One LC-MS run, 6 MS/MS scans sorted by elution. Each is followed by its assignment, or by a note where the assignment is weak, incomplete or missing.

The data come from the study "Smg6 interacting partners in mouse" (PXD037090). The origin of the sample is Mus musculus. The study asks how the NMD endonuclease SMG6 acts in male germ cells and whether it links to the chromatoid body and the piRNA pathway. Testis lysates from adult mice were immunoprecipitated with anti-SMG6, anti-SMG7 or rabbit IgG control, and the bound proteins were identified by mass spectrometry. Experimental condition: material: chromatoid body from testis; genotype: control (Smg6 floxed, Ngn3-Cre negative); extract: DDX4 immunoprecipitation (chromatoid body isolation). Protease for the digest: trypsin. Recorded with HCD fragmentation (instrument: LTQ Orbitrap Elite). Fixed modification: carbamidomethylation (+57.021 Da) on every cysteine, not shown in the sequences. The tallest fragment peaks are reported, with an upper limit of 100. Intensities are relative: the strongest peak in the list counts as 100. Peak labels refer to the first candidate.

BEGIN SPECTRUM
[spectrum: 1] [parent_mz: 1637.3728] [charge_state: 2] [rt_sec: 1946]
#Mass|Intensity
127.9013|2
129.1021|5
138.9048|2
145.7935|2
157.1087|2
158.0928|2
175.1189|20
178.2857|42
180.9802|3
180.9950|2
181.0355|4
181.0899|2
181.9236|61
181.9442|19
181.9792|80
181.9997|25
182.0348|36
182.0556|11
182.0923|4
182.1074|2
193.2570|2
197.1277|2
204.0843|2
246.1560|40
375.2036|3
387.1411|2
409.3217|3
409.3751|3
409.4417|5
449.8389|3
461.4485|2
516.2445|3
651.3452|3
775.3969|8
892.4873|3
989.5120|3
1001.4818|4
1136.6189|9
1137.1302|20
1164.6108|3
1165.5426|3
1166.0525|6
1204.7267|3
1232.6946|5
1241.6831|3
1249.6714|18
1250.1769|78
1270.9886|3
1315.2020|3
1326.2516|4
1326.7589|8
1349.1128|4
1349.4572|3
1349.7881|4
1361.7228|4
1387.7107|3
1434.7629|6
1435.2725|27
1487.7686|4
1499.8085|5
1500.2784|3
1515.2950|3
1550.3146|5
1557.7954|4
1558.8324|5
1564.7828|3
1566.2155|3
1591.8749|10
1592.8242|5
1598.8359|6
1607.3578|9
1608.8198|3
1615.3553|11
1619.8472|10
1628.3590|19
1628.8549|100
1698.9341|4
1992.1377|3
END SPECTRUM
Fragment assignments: 175.1189 = y1, 246.1560 = y2, 651.3452 = y5, 892.4873 = y7, 1232.6946 = y10, 1136.6189 = y19(2+), 1249.6714 = y21(2+), 1434.7629 = y24(2+), 775.3969 = b6, 1001.4818 = b8, 1557.7954 = b13, 157.1087 = y1-18, 158.0928 = y1-17, 989.5120 = y8-17, 1628.3590 = precursor-17(2+), 1137.1302 = y19(2+) 13C, 1250.1769 = y21(2+) 13C, 1435.2725 = y24(2+) 13C, 1628.8549 = precursor-17(2+) 13C
Peptide candidates:
  FKELQEPECIIVAPTRELINQIYLEAR as its M+1 isotope 90%
Mods: only the fixed ones
Chemical formula: C147H238N38O44S
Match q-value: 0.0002
Taxon: Mus musculus

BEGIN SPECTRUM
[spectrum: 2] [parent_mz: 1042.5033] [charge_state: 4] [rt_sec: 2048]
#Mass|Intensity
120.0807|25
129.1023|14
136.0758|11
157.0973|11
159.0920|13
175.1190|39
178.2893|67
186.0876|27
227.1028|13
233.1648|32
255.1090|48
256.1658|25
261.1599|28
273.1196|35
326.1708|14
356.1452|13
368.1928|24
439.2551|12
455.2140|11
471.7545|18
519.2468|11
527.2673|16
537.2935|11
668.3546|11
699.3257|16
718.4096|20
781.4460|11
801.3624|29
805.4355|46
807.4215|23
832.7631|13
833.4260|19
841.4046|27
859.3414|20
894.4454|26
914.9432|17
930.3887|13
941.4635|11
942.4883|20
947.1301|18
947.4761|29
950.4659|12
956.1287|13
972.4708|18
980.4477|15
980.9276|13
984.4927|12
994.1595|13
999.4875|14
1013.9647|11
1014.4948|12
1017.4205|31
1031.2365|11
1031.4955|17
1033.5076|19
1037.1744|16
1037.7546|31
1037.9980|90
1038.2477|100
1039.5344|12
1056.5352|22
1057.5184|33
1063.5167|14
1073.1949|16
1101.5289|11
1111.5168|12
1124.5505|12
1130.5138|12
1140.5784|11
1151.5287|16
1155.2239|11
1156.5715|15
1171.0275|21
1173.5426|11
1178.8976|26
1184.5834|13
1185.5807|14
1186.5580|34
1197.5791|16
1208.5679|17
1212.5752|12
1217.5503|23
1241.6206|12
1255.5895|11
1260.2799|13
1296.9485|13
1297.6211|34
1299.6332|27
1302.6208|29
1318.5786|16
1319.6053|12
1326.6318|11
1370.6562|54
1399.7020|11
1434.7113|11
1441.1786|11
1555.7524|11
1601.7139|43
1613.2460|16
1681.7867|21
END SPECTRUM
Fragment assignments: 175.1190 = y1, 718.4096 = y6, 805.4355 = y7, 942.4883 = y8, 471.7545 = y8(2+), 1056.5352 = y9, 1184.5834 = y10, 947.4761 = y24(3+), 1073.1949 = y27(3+), 1111.5168 = y28(3+), 1155.2239 = y29(3+), 1178.8976 = y30(3+), 1302.6208 = y33(3+), 261.1599 = b2, 519.2468 = b4, 1171.0275 = b19(2+), 1441.1786 = b24(2+), 1555.7524 = b26(2+), 1039.5344 = y9-17, 1297.6211 = y22-18(2+), 233.1648 = a2, 1037.7546 = precursor-18(4+), 1037.9980 = precursor-17(4+), 120.0807 = immonium F, 136.0758 = immonium Y, 159.0920 = immonium W, 1038.2477 = precursor-17(4+) 13C, 1185.5807 = y10 13C
Peptide candidates:
  LFEELAMDVYDEVDRREN[Deamidated]DAVWLATQNHSTLVTER as its M+1 isotope 35%
  LFEELAMDVYDEVDRRENDAVWLATQNHSTLVTER as its M+2 isotope 30%
  LFEELAMDVYDEVDRRENDAVWLATQN[Deamidated]HSTLVTER as its M+1 isotope 15%
  LFEELAMDVYDEVDRRENDAVWLATQ[Deamidated]NHSTLVTER as its M+1 isotope 5%
Either deamidation, or the instrument picked a heavier isotope.
Taxon: Mus musculus

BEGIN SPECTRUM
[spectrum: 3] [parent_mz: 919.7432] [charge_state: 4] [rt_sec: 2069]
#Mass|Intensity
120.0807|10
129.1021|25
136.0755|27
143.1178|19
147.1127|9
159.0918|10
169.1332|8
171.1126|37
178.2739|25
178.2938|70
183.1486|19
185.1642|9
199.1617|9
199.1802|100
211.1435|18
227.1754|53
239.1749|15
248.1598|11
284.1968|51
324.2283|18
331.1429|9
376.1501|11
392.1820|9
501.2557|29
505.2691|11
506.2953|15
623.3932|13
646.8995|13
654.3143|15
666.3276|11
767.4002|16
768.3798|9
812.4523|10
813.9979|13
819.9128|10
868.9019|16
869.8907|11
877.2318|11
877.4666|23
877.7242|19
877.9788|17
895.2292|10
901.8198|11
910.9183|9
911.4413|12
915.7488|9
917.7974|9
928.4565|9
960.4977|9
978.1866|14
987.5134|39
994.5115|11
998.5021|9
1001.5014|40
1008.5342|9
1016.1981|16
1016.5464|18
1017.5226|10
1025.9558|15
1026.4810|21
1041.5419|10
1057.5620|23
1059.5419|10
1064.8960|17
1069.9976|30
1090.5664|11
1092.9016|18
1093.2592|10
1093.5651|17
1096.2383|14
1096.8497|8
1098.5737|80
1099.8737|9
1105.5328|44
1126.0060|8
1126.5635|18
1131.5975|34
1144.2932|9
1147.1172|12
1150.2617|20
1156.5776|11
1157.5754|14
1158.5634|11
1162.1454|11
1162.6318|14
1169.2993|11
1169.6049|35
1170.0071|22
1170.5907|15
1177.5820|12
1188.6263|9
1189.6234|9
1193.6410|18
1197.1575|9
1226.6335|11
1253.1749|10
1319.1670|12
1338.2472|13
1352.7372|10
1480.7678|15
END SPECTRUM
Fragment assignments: 147.1127 = y1, 506.2953 = y4, 666.3276 = y5, 928.4565 = y7, 1041.5419 = y8, 1156.5776 = y9, 1105.5328 = y19(2+), 1319.1670 = y22(2+), 1480.7678 = y25(2+), 987.5134 = y25(3+), 1057.5620 = y27(3+), 1150.2617 = y29(3+), 227.1754 = b2, 505.2691 = b4, 812.4523 = b7, 129.1021 = y1-18, 911.4413 = y7-17, 199.1802 = a2, 324.2283 = int LPI, 376.1501 = int YDP, 392.1820 = int LYD, 623.3932 = int PIIWL, 120.0807 = immonium F, 136.0755 = immonium Y, 159.0918 = immonium W, 1157.5754 = y9 13C
Peptide candidates:
  ILYDPLPIIWLKPGESASFLHQDIYVCPVYK as its M+1 isotope 90%
  VALVTFNSAAHNKPSLIRDLLDSVLPHLYNETK 5%
Different peptides fit this precursor.
Mods: only the fixed ones
Chemical formula: C177H264N38O45S
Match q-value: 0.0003
Taxon: Mus musculus

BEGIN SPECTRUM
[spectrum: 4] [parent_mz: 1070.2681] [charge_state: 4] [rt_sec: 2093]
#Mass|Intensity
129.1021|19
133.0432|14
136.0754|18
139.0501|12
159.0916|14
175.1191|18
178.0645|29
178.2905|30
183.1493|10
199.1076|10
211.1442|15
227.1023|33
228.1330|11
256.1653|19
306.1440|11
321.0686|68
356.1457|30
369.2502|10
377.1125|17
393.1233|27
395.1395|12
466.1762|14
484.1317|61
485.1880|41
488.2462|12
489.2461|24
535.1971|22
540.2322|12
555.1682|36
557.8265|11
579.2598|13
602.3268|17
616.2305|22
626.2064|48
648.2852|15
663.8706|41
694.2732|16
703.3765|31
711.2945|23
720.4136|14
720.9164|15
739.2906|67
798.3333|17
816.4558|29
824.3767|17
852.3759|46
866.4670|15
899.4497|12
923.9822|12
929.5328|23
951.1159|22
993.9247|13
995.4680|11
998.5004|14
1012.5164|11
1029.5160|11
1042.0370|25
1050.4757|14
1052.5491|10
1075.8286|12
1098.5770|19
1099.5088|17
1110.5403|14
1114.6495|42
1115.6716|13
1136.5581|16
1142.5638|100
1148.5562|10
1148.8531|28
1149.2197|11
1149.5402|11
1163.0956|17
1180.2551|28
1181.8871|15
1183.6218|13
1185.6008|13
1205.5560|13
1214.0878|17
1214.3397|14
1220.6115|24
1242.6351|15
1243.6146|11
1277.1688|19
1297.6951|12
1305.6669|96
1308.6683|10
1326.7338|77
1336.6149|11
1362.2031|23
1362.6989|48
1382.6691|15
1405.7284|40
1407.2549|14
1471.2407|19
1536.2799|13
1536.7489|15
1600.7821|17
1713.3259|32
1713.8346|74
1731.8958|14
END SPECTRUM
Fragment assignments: 175.1191 = y1, 489.2461 = y4, 602.3268 = y5, 703.3765 = y6, 816.4558 = y7, 929.5328 = y8, 1114.6495 = y10, 557.8265 = y10(2+), 1326.7338 = y12, 663.8706 = y12(2+), 720.4136 = y13(2+), 1731.8958 = y15, 866.4670 = y15(2+), 923.9822 = y16(2+), 1042.0370 = y18(2+), 1098.5770 = y19(2+), 1163.0956 = y20(2+), 1220.6115 = y21(2+), 1277.1688 = y22(2+), 1305.6669 = y23(2+), 1362.2031 = y24(2+), 1405.7284 = y25(2+), 1471.2407 = y26(2+), 1713.3259 = y30(2+), 1142.5638 = y30(3+), 1180.2551 = y31(3+), 321.0686 = b2, 484.1317 = b3, 555.1682 = b4, 626.2064 = b5, 739.2906 = b6, 852.3759 = b7, 133.0432 = a1, 711.2945 = a6, 824.3767 = a7, 183.1493 = int LP-28, 199.1076 = int PE-28, 211.1442 = int LP, 227.1023 = int PE, 256.1653 = int AAL, 306.1440 = int YAA, 356.1457 = int PEE, 369.2502 = int AALL, 395.1395 = int CYA, 466.1762 = int CYAA, 485.1880 = int PEEE, 616.2305 = int PEEEM, 136.0754 = immonium Y, 720.9164 = y13(2+) 13C, 1362.6989 = y24(2+) 13C, 1713.8346 = y30(2+) 13C
Peptide candidates:
  CCYAALLPEEEMSLGLDELHVDYELPDGKIITIGQER as its M+1 isotope 99%
Mods: only the fixed ones
Chemical formula: C186H294N46O63S3
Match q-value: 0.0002
Taxon: Mus musculus

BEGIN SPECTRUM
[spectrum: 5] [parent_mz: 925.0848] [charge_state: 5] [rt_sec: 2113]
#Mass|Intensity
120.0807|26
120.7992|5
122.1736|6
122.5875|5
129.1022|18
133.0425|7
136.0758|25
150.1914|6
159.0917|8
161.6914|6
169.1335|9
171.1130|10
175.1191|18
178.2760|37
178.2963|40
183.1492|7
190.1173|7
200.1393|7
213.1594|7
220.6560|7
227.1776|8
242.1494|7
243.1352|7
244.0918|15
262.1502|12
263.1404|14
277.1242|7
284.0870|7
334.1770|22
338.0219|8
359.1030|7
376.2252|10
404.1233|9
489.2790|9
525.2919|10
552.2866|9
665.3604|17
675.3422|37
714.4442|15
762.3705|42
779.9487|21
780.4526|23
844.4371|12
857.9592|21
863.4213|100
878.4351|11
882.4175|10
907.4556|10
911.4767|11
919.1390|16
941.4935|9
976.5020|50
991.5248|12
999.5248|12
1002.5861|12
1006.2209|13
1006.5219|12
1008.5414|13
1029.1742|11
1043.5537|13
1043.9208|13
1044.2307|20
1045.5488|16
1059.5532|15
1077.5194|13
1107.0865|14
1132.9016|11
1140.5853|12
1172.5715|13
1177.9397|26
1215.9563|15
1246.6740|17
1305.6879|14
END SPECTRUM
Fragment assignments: 175.1191 = y1, 262.1502 = y2, 489.2790 = y4, 675.3422 = y6, 762.3705 = y7, 863.4213 = y8, 976.5020 = y9, 171.1130 = b2, 334.1770 = b3, 665.3604 = b6, 1043.5537 = b27(3+), 1177.9397 = b30(3+), 1246.6740 = b22-17(2+), 404.1233 = int CEN, 120.0807 = immonium F, 133.0425 = immonium C(cam), 136.0758 = immonium Y
Peptide candidates:
  IGYIFALLFVNKNFGEEKIPQSHIQQICENILTSGENLSR as its M+1 isotope 85%
Mods: only the fixed ones
Chemical formula: C208H327N55O62S
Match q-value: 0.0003
Taxon: Mus musculus

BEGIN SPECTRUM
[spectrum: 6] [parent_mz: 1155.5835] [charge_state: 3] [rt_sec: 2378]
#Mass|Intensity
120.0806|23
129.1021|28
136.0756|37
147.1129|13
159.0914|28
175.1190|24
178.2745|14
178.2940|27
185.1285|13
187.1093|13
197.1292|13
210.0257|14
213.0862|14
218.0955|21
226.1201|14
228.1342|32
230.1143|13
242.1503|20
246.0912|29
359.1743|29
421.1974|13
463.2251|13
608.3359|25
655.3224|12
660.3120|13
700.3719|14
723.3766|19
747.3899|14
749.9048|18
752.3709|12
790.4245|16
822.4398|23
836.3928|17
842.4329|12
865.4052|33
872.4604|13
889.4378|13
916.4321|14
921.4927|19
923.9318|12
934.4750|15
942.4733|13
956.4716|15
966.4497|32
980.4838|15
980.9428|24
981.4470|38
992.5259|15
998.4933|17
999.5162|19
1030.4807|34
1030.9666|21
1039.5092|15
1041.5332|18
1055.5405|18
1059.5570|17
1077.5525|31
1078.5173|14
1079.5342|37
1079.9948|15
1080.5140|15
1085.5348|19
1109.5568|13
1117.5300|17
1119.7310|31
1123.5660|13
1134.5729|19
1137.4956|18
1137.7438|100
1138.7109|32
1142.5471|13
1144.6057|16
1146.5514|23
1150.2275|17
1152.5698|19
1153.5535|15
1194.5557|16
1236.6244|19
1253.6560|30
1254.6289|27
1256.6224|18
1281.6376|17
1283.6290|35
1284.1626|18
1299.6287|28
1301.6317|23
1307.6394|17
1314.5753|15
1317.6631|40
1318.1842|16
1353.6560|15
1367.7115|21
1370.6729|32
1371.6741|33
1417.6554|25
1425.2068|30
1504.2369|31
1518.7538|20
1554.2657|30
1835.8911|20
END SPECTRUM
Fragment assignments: 147.1129 = y1, 608.3359 = y5, 723.3766 = y6, 822.4398 = y7, 921.4927 = y8, 992.5259 = y9, 1152.5698 = y10, 1299.6287 = y11, 1370.6729 = y12, 889.4378 = y15(2+), 1079.5342 = y29(3+), 228.1342 = b2, 700.3719 = b13(2+), 749.9048 = b14(2+), 1236.6244 = b22(2+), 129.1021 = y1-18, 1134.5729 = y10-18, 1281.6376 = y11-18, 1353.6560 = y12-17, 120.0806 = immonium F, 136.0756 = immonium Y, 1371.6741 = y12 13C
Peptide candidates:
  VQLDLKETVTTGNVMGPYFAFCAVVDGIQYK as its M+1 isotope 90%
Mods: only the fixed ones
Chemical formula: C157H243N37O47S2
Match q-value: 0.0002
Taxon: Mus musculus